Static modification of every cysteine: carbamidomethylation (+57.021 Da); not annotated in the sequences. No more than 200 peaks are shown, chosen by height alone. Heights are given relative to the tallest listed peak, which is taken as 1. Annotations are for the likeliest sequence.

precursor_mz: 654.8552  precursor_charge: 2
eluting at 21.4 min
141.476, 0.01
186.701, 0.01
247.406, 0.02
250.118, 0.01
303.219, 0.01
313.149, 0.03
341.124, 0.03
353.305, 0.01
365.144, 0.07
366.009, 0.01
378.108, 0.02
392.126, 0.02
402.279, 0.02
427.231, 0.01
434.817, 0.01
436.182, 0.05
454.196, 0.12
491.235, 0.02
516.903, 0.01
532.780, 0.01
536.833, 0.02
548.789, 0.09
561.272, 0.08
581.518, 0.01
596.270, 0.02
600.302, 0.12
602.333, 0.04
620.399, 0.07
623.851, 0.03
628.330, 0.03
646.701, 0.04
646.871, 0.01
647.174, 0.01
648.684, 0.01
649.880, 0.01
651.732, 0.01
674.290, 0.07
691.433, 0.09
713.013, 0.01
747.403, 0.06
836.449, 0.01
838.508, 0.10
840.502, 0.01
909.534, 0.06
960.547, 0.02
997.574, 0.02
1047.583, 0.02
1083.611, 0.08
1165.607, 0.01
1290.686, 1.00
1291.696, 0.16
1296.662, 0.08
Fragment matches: y2 (303.219) | y3 (402.279) | y5 (620.399) | y6 (691.433) | y7 (838.508) | y8 (909.534) | y10 (1083.611) | b3 (313.149) | b5-NH3 (454.196) | internal-PSSAFA (561.272)
Top hit: QPSSAFAAFVKR (high, 99%)
Modified residues: none
Formula: C60H93N17O16
Error: -2.1 ppm
Share of listed intensity explained: 23%
Bond coverage: 8 of 11
Source protein: Complement C3 (C3, P01024)
Position in protein: 1061-1072
Species: Homo sapiens
Observed mass: 1307.696 Da
Residues whose order the peaks leave open: Q1-P2, A8-F9, K11-R12

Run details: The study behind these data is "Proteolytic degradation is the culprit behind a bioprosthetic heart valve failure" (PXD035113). The biological source of the sample is Homo sapiens. The protease here was trypsin. MS instrument: maXis.